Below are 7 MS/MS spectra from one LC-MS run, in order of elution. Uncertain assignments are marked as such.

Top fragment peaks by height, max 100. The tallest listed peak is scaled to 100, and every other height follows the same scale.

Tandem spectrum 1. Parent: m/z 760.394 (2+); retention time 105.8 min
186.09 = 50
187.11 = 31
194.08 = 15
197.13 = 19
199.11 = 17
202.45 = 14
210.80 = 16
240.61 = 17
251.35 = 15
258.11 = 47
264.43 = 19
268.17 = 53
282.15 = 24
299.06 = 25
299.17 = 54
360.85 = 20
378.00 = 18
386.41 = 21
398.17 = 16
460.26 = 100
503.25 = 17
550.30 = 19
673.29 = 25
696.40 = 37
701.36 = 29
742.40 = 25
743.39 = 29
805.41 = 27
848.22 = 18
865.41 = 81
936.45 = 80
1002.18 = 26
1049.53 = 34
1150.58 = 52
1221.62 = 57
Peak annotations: 186.09 is b2 | 268.17 is int APV | 282.15 is b3-NH3 | 299.17 is b3 | 865.41 is y7 | 936.45 is y8 | 1049.53 is y9 | 1150.58 is y10 | 1221.62 is y11
Ranked matches:
1. NAIATIAPVYN[Deamidated]TDR | likely, 80%

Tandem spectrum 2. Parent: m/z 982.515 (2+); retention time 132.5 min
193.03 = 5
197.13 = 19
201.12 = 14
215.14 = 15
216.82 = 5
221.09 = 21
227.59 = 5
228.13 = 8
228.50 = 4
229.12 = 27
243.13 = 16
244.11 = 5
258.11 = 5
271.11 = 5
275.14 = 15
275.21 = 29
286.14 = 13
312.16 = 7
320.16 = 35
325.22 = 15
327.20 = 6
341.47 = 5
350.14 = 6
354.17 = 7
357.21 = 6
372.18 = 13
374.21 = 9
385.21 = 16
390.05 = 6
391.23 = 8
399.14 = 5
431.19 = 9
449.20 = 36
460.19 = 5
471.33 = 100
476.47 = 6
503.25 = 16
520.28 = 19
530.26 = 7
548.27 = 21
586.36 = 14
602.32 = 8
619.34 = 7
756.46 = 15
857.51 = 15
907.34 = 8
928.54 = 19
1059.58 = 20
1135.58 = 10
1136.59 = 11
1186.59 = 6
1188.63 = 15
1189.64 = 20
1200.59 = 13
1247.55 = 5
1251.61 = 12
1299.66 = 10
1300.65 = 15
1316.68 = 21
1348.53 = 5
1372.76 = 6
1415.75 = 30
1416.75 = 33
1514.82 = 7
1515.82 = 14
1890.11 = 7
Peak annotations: 197.13 is int PV | 201.12 is int VE-CO | 221.09 is b2 | 228.13 is int VQ | 229.12 is int VE | 258.11 is int QE | 275.21 is y2 | 286.14 is int GVE | 312.16 is int DPV | 320.16 is b3 | 325.22 is int PVK | 327.20 is int VVQ | 385.21 is int GVEV | 431.19 is b4-H2O | 449.20 is b4 | 460.19 is int QEMA | 471.33 is y4 | 520.28 is a5 | 530.26 is b5-H2O | 548.27 is b5 | 586.36 is y5 | 756.46 is y7 | 857.51 is y8 | 928.54 is y9 | 1059.58 is y10 | 1188.63 is y11 | 1189.64 is y11 iso1 | 1299.66 is y12-NH3 | 1316.68 is y12 | 1415.75 is y13 | 1416.75 is y13 iso1 | 1514.82 is y14 | 1515.82 is y14 iso1
Ranked matches:
1. YGVEVVQEMATGIDPVKK selected as M+1 | confident, 99%
Mods: none | Molecular formula: C87H143N21O28S | Theoretical neutral mass: 1962.0132 Da | Intensity explained: 70% | Residues whose order the peaks leave open: Y1-G2, G12-I13, P15-V16

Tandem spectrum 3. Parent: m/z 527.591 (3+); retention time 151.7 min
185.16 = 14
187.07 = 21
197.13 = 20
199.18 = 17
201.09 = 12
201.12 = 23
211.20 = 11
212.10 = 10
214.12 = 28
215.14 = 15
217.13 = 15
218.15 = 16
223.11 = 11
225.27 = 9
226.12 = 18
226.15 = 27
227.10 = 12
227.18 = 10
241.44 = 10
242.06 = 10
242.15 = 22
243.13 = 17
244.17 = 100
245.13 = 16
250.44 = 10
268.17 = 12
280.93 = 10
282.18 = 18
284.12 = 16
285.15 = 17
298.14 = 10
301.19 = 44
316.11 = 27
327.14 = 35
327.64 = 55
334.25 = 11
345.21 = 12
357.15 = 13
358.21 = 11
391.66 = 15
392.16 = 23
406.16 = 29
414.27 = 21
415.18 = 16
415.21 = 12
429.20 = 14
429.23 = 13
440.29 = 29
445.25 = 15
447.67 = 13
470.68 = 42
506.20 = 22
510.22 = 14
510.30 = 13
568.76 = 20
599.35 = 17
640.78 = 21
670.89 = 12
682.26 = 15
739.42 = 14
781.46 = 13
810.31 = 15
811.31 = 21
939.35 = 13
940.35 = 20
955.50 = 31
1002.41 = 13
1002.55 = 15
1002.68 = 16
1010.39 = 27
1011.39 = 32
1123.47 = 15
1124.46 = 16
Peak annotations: 214.12 is b2 | 226.15 is y2-H2O | 244.17 is y2 | 345.21 is y3 | 440.29 is y4-H2O | 810.31 is b7 | 939.35 is b8 | 1010.39 is b9 | 1011.39 is b9 iso1 | 1123.47 is b10 | 1124.46 is b10 iso1
Ranked matches:
1. VNGLPFEEALLTPK and an iron(III) ion in place of three protons (+52.911 Da), position not fixed by the fragments | probable, 90%

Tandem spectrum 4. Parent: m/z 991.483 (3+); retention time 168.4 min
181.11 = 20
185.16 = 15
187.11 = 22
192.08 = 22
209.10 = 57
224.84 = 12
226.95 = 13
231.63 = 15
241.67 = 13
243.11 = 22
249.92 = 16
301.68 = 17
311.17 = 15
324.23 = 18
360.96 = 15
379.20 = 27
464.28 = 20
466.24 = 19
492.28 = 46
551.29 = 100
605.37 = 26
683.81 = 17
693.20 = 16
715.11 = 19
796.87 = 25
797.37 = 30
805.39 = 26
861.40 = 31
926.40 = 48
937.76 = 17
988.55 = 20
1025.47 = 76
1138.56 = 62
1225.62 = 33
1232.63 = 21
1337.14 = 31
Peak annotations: 551.29 is y5 | 796.87 is b16++ | 797.37 is y7 | 926.40 is y8 | 1025.47 is y9 | 1138.56 is y10 | 1337.14 is y24++
Ranked matches:
1. GAGLGGGHDEREQTLNQLLVEMDGFTAR selected as M+1 | probable, 90%
Mods: none | Molecular formula: C124H199N39O44S | Theoretical neutral mass: 2970.4254 Da | Intensity explained: 37% | Residues whose order the peaks leave open: G1-L4, G5-N16, Q17-L18, M22-D23, G24-R28

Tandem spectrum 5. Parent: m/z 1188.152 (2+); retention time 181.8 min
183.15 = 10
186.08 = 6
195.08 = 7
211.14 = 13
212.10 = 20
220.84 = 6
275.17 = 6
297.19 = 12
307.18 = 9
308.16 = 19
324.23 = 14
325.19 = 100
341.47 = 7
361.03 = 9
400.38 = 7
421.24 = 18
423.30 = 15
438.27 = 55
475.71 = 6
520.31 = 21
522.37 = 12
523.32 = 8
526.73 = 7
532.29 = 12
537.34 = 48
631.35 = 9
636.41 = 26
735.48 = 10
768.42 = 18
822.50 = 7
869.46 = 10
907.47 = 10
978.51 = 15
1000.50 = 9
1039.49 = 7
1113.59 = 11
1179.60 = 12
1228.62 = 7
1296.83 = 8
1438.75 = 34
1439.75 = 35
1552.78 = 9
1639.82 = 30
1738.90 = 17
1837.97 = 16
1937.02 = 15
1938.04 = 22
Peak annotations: 183.15 is int PI-CO | 195.08 is b2-NH3 | 211.14 is int PI | 212.10 is b2 | 275.17 is y2 | 297.19 is a3 | 307.18 is b3-H2O | 308.16 is b3-NH3 | 324.23 is int PII | 325.19 is b3 | 421.24 is b4-NH3 | 423.30 is int PIIV | 438.27 is b4 | 520.31 is b5-NH3 | 522.37 is int PIIVV | 532.29 is y4 | 537.34 is b5 | 631.35 is y5 | 636.41 is b6 | 735.48 is b7 | 768.42 is y6 | 822.50 is b8 | 869.46 is y7 | 1000.50 is y8 | 1113.59 is y9 | 1438.75 is y12 | 1439.75 is y12 iso1 | 1552.78 is y13 | 1639.82 is y14 | 1738.90 is y15 | 1837.97 is y16 | 1937.02 is y17 | 1938.04 is y17 iso1
Ranked matches:
1. NPIIVVVSNPLDIMTHVAWQK selected as M+1 | confident, 99%
Mods: none | Molecular formula: C109H176N28O29S | Theoretical neutral mass: 2373.2879 Da | Intensity explained: 85% | Residues whose order the peaks leave open: N1-P2, P10-D12, A18-W19, Q20-K21

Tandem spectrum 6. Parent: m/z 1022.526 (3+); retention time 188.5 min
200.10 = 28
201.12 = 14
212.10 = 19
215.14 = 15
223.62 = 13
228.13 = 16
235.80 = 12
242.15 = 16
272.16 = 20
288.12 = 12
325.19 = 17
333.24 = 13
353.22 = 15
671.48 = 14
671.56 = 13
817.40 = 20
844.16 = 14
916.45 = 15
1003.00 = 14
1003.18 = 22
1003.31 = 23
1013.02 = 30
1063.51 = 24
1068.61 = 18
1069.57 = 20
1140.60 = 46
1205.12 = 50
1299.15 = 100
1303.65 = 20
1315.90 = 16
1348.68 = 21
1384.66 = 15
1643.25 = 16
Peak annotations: nothing assigned
Ranked matches: none found

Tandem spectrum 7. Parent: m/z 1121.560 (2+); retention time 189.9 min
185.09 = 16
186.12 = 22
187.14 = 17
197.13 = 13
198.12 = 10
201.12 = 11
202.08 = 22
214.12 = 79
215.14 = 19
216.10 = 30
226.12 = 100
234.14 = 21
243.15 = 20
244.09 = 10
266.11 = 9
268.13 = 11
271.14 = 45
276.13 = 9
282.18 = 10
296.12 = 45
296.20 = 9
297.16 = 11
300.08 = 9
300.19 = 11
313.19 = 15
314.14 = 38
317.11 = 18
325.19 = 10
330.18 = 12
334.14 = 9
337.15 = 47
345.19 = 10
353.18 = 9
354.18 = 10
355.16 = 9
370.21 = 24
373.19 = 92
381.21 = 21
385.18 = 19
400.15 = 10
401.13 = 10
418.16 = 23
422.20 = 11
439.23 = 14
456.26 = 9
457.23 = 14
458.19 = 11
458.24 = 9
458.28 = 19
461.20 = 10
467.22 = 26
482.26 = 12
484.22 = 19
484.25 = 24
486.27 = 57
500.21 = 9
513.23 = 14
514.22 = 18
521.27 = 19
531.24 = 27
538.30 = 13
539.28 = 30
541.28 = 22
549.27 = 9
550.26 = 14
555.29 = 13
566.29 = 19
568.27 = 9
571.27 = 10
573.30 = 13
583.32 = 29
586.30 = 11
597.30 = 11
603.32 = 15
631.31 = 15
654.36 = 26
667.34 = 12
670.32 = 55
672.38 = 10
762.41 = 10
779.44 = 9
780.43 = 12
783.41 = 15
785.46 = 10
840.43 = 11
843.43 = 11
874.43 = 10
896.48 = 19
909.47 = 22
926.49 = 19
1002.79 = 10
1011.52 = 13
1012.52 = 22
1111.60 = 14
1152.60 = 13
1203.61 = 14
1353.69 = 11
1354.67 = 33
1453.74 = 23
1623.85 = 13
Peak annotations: 234.14 is y2 | 381.21 is y3 | 482.26 is y4 | 521.27 is y5-H2O | 539.28 is y5 | 670.32 is y6 | 783.41 is y7 | 896.48 is y8 | 1011.52 is y9 | 1354.67 is y12 | 1453.74 is y13 | 1623.85 is y15
Ranked matches:
1. GTPSEFGLVN[Deamidated]EVDLIMGTFSK | likely, 70%
2. GTPSEFGLVNEVDLIMGTFSK selected as M+1 | unlikely, 15%

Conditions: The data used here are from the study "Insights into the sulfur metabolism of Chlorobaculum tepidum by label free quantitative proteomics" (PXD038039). The material is from Chlorobaculum tepidum TLS. Conditions of this sample: material: whole cell lysate; time: 20 hours post incubation. Protein cleavage by trypsin. Peptides were fragmented with HCD.